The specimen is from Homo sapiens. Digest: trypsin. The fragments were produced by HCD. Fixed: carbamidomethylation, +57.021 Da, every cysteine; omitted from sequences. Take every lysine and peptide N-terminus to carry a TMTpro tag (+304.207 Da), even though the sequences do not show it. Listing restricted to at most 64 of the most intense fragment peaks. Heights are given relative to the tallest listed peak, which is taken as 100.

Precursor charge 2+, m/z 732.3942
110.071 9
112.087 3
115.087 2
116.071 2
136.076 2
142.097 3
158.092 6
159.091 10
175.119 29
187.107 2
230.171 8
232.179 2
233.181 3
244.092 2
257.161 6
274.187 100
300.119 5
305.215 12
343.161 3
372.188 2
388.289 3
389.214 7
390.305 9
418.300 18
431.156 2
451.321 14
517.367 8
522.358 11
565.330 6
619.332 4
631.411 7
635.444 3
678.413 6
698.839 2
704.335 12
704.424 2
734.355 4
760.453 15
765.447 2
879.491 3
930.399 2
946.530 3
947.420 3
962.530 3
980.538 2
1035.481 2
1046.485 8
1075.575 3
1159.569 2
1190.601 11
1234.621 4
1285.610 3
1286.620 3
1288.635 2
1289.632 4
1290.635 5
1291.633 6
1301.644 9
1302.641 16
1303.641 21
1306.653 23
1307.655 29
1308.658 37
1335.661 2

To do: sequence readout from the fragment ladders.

Since the precursor at m/z 732.3942 has charge 2+, its neutral mass is 1462.774 Da.

y-ion series, C-terminus onward, starting at 19.018 (water plus a proton):
y1 175.119: +156.101 = R
y2 274.187: +99.068 = V
y3 389.214: +115.027 = D
y5 704.335: +315.121 = possibly E + W
y7 947.420: +243.085 = possibly D + Q, or E + N, or G + W
y8 1046.485: +99.065 = V
MH+ - last y ion: 417.30 = L/I with the terminal +304.21

In the b series, reading runs from the N-terminus and begins at a proton (1.007):
b1 418.300: +417.293 = L/I with the terminal +304.21
b2 517.367: +99.067 = V
b3 631.411: +114.044 = N
b4 760.453: +129.042 = E
b5 946.530: +186.077 = W
b6 1075.575: +129.045 = E
b7 1190.601: +115.026 = D
From the final b ion to the whole peptide (MH+ minus water): 255.17 = possibly R + V

The sequence assigned to this spectrum is IVNEWEDVR, and its computed mass is 1462.774 Da. These steps cannot tell L from I.

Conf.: 99%
What each peak is: 112.087 Imm-R-NH3, 158.092 y1-NH3, 159.091 Imm-W, 175.119 y1, 244.092 int. NE, 257.161 y2-NH3, 274.187 y2, 305.215 cleaved tag, 343.161 int. VNE, 372.188 y3-NH3, 389.214 y3, 390.305 a1, 418.300 b1, 431.156 int. WED, 517.367 b2, 631.411 b3, 704.335 y5, 760.453 b4, 930.399 y7-NH3, 946.530 b5, 947.420 y7, 1046.485 y8, 1075.575 b6, 1190.601 b7